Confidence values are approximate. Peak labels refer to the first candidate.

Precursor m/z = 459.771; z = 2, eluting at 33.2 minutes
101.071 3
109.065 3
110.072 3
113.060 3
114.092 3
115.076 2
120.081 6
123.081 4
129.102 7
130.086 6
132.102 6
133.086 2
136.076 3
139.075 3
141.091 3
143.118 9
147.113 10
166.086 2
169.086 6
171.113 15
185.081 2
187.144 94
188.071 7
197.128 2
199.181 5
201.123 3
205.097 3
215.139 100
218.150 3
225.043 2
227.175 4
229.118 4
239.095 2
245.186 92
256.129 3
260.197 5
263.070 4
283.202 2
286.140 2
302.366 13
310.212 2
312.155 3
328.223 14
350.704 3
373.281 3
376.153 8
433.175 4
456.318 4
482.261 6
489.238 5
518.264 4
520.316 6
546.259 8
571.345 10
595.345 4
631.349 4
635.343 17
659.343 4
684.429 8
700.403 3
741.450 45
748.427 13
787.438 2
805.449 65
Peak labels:
- y(1) +K, 147.113
- y(2) +I, 260.197
- y(3) +L, 373.281
- y(4) +M[+15.9949], 520.316
- y(5) +D, 635.343
- y(6) +I, 748.427
- y(7) +G, 805.449
- b(2) +IG, 171.113
- b(5) +IDM[+15.9949], 546.259
- b(6) +L, 659.343
- y(1)-H2O, 129.102
- y(1)-NH3, 130.086
- y(4)-CH4SO, 456.318
- y(5)-CH4SO, 571.345
- y(6)-CH4SO, 684.429
- y(7)-CH4SO, 741.450
- y(7)-H2O, 787.438
- b(5)-CH4SO, 482.261
- b(6)-CH4SO, 595.345
- a(2), 143.118
- a(5), 518.264
- a(6), 631.349
- internal-GID, 286.140
- internal-IDM[+15.9949], 376.153
- internal-GIDM[+15.9949], 433.175
- internal-IDM[+15.9949]L, 489.238
Best candidate: IGIDM[+15.9949]LIK
Reliability: 0.99
PTMs: oxidation on M5 | Chemical formula: C41H75N9O12S | Share of listed intensity explained: 39%

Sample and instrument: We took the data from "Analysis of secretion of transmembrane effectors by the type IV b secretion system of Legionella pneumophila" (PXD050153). The specimen is from Legionella pneumophila. Cleaved with trypsin. Instrument used: Q Exactive. Fragmentation used: HCD.